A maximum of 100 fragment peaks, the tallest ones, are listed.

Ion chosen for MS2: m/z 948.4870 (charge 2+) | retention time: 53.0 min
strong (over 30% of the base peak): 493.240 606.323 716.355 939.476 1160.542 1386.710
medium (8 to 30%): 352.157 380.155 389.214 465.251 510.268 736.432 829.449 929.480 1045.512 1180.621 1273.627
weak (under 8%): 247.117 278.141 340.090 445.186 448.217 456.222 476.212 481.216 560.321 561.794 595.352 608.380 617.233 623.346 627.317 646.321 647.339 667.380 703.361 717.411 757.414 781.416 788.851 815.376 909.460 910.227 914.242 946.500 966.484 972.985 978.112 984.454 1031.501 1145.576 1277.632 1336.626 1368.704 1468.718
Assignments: 389.214 y3 | 716.355 y6 | 829.449 y7 | 1045.512 y9 | 1160.542 y10 | 1273.627 y11 | 1386.710 y12 | 510.268 b5 | 623.346 b6 | 736.432 b7 | 966.484 b9 | 1180.621 b11 | 1368.704 y12-H2O | 380.155 b4-NH3 | 493.240 b5-NH3 | 606.323 b6-NH3 | 595.352 a6 | 939.476 precursor-H2O++
Candidate: QGPNILLDDTLPTEVDR [99%]
Chemical formula: C81H134N22O30 | Theoretical neutral mass: 1894.9636 Da | Error: -2.2 ppm | Intensity explained: 71% | Cleavages seen: 8 of 16 | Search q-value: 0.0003 | Neutral mass: 1894.959 Da | Residues the ladder does not order: Q1-I5, P12-E14, V15-R17

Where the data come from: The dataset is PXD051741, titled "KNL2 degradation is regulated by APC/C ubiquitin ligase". The material is from Arabidopsis thaliana. Recorded for this sample: extract: IgG bead affinity purification, in-gel tryptic digest. The protease here was trypsin. The mass spectrometer was maXis.